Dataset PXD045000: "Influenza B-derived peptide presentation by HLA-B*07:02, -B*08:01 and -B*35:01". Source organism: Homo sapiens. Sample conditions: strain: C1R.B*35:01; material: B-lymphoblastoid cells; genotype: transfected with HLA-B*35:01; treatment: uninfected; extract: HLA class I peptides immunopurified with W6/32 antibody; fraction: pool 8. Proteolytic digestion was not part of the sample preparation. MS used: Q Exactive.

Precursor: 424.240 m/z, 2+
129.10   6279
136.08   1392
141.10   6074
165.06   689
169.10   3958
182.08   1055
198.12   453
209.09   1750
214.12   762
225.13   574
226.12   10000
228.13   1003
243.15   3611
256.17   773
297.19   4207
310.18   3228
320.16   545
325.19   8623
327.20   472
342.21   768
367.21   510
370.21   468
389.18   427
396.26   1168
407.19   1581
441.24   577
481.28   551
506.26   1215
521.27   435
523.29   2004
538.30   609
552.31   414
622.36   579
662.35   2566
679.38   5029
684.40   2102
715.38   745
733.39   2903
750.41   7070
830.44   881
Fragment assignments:
182.08 → y1
310.18 → y2
523.29 → y4
622.36 → y5
679.38 → y6
750.41 → y7
169.10 → b2
226.12 → b3
325.19 → b4
538.30 → b6
407.19 → y3-NH3
506.26 → y4-NH3
662.35 → y6-NH3
733.39 → y7-NH3
521.27 → b6-NH3
141.10 → a2
198.12 → a3
297.19 → a4
214.12 → internal VN
228.13 → internal AGV
243.15 → internal NK
256.17 → internal GVV
327.20 → internal AGVV
342.21 → internal VNK
370.21 → internal GVVN
136.08 → imm(Y)
Assignment: PAGVVNKY, near certain, 99%
Mods: none; Cleavages seen: 6 of 7; Protein match: 7-dehydrocholesterol reductase (DHCR7, Q9UBM7); Residues: 136-143; Measured neutral mass: 846.465 Da; Order not fixed by the main ion series: V5-N6